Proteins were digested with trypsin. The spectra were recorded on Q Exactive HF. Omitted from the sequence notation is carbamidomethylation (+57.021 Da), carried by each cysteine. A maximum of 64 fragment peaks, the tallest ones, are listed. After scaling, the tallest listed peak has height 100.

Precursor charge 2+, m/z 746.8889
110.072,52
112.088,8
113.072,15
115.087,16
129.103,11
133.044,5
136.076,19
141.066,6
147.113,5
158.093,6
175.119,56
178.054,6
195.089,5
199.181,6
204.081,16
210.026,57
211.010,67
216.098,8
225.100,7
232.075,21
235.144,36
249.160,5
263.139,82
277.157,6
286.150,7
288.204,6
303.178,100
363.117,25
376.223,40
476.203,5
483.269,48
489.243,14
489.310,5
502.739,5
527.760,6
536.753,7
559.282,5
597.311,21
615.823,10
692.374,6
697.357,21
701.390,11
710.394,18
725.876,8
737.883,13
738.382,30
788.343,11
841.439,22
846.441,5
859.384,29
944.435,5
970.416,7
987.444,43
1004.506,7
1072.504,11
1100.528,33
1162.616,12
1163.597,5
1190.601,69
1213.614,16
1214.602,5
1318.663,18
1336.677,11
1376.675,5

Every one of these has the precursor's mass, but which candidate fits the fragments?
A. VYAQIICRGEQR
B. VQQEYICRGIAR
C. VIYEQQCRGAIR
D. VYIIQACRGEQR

Candidate D: VYIIQACRGEQR.

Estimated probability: 0.99
Ion assignments: imm R-NH3 = 112.088, imm C(cam) = 133.044, imm Y = 136.076, y1-NH3 = 158.093, y1 = 175.119, internal AC-CO = 204.081, internal AC = 232.075, a2 = 235.144, internal YI-CO = 249.160, b2 = 263.139, internal YI = 277.157, y2-NH3 = 286.150, y2 = 303.178, b3 = 376.223, y4 = 489.243, b4 = 489.310, y8(2+) = 502.739, y9(2+) = 559.282, y10(2+) = 615.823, y11(2+) = 697.357, precursor-H2O(2+) = 737.883, precursor-NH3(2+) = 738.382, y6-NH3 = 788.343, y7-NH3 = 859.384, y8-NH3 = 987.444, y9-NH3 = 1100.528, b10 = 1190.601, y10-NH3 = 1213.614, b11 = 1318.663, y11-NH3 = 1376.675